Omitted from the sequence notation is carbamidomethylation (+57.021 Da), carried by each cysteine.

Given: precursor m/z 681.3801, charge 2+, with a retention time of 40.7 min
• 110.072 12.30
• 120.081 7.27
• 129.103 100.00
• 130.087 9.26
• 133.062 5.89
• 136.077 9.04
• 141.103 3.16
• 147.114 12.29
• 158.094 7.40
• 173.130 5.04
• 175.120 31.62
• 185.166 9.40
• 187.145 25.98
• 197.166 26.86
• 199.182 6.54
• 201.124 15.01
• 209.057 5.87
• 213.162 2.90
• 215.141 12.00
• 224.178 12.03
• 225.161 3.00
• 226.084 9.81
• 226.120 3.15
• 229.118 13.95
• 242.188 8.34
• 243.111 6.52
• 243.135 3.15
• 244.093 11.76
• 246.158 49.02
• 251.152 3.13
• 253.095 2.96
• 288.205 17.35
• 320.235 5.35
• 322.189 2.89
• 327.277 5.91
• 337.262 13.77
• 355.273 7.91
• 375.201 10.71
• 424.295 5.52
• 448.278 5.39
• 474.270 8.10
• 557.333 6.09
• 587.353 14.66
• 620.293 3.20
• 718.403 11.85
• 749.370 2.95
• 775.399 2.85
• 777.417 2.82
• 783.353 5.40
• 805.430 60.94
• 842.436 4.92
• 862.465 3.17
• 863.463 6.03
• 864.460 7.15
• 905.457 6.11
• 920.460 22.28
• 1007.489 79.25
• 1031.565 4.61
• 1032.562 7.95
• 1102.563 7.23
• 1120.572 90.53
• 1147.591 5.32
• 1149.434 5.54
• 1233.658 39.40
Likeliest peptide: KLLSDSMLVEAR
Conf.: 0.99
Mods: none
Elemental formula: C58H104N16O19S
Theoretical neutral mass: 1360.7384 Da
Precursor mass error: +5.3 ppm
Explained intensity: 59%
Bond coverage: 11 of 11
Taxon: Homo sapiens
Residues whose order the peaks leave open: none
What each peak is: y1-NH3 at 158.09, LS-CO internal at 173.13, y1 at 175.12, LV-CO internal at 185.17, LS internal at 201.12, LV internal at 213.16, b2-H2O at 224.18, b2-NH3 at 225.16, VE internal at 229.12, b2 at 242.19, y2 at 246.16, a3 at 327.28, b3-H2O at 337.26, b3 at 355.27, y3 at 375.20, b4-H2O at 424.30, y4 at 474.27, b5 at 557.33, y5 at 587.35, y6 at 718.40, b7 at 775.40, y7 at 805.43, y8 at 920.46, y9 at 1007.49, y10-H2O at 1102.56, y10 at 1120.57, y11 at 1233.66

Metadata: Sample: Homo sapiens. MS2 fragmentation method: HCD.